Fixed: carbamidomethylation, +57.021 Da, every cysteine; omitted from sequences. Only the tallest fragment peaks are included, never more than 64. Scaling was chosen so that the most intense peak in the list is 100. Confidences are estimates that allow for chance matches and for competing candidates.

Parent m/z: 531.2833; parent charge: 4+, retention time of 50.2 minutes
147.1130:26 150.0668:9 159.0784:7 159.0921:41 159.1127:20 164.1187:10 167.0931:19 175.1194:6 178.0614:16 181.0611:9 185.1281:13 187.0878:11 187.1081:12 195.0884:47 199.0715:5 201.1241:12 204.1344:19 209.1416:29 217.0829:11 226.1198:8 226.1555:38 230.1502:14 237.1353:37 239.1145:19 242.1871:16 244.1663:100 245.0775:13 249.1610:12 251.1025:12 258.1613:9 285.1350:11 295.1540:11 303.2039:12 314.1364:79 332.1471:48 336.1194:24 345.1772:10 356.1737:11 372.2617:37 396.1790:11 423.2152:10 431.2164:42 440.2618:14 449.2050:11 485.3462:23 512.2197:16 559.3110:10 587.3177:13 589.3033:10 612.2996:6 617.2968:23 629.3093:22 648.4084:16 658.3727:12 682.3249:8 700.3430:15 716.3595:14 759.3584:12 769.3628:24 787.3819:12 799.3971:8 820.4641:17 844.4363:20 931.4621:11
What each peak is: 147.1130 y1+ +K, 244.1663 y2+ +P, 372.2617 y3+ +K, 485.3462 y4+ +L, 648.4084 y5+ +Y, 820.4641 y7+ +GD, 195.0884 b2+ +GH, 332.1471 b3+ +H, 431.2164 b4+ +V, 617.2968 b5+ +W, 716.3595 b6+ +V, 226.1555 y2-H2O+, 314.1364 b3-H2O+, 799.3971 b7-H2O+, 931.4621 b16-NH3++, 167.0931 a2+, 589.3033 a5+, 201.1241 internal VT, 209.1416 internal HV-CO, 217.0829 internal DE-CO, 230.1502 internal TK, 237.1353 internal HV, 242.1871 internal LK, 245.0775 internal DE, 336.1194 internal GDY, 345.1772 internal TKD, 423.2152 internal HVW, 449.2050 internal LGDY, 159.0921 imm W
Peptide: GHHVWVTKDELGDYLKPK
How sure: 0.99
Other contenders: none
PTMs: none
Elemental formula: C98H148N26O27
Theoretical neutral mass: 2121.1007 Da
Error: +1.6 ppm
Intensity explained: 64%
Protein: Large ribosomal subunit protein mL46 (MRPL46, Q9H2W6)
Position in protein: 250-267
Organism: Homo sapiens
Measured neutral mass: 2121.104 Da
Order not fixed by the main ion series: G1-H2, T7-L11, G12-D13

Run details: Taxonomy: Homo sapiens. The digestion used trypsin. Peptides were fragmented with HCD.